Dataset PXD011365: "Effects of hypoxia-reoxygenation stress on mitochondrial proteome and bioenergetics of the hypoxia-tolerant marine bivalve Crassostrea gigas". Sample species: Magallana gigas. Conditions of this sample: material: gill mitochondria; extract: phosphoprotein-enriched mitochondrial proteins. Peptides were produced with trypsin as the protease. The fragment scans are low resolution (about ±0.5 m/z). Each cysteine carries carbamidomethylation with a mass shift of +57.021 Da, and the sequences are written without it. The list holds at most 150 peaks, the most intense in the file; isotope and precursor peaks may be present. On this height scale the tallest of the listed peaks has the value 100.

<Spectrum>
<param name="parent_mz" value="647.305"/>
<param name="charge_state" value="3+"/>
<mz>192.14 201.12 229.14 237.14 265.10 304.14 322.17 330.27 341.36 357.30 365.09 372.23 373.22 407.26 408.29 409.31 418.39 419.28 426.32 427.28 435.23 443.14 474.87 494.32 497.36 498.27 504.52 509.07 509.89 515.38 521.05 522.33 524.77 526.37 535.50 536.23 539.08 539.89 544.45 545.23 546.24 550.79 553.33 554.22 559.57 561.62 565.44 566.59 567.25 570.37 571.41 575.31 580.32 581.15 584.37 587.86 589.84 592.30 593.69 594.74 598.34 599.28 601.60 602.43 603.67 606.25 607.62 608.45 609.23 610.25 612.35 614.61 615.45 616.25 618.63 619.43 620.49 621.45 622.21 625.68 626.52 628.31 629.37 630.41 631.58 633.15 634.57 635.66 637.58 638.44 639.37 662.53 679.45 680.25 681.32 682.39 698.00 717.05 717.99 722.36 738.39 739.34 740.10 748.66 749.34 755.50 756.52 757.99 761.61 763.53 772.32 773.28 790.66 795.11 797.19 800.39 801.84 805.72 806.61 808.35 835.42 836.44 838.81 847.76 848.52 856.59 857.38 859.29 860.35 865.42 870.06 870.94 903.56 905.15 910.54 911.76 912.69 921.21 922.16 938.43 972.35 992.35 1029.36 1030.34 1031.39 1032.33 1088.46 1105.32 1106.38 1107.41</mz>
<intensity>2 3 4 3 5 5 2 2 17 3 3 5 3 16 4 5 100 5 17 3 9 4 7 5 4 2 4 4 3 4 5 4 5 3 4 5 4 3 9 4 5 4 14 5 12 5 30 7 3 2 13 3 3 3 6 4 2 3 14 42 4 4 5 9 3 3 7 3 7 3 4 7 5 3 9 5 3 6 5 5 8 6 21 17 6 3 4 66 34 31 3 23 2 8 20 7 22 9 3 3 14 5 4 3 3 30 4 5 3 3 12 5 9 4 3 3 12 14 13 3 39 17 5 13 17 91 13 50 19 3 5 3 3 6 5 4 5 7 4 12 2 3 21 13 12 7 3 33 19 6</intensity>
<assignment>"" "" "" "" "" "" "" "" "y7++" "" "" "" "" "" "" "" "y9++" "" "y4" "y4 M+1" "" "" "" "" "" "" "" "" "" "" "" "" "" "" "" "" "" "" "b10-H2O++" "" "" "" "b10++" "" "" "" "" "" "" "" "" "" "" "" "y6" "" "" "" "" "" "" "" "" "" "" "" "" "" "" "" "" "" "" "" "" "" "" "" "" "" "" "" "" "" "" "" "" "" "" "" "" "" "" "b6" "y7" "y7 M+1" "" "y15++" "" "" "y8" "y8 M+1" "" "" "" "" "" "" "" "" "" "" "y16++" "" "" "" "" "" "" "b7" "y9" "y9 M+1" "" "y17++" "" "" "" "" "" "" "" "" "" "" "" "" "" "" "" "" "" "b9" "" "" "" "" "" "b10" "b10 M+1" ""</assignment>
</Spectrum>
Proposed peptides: {"MNDM(+15.99)GDKPSLPGPSAPGPR": "confident, 98%"}
PTMs: oxidation on M4; Calculated monoisotopic mass: 1938.8928 Da; Matched intensity: 25%; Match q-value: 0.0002; Protein's organism: Magallana gigas; Precursor neutral mass: 1938.893 Da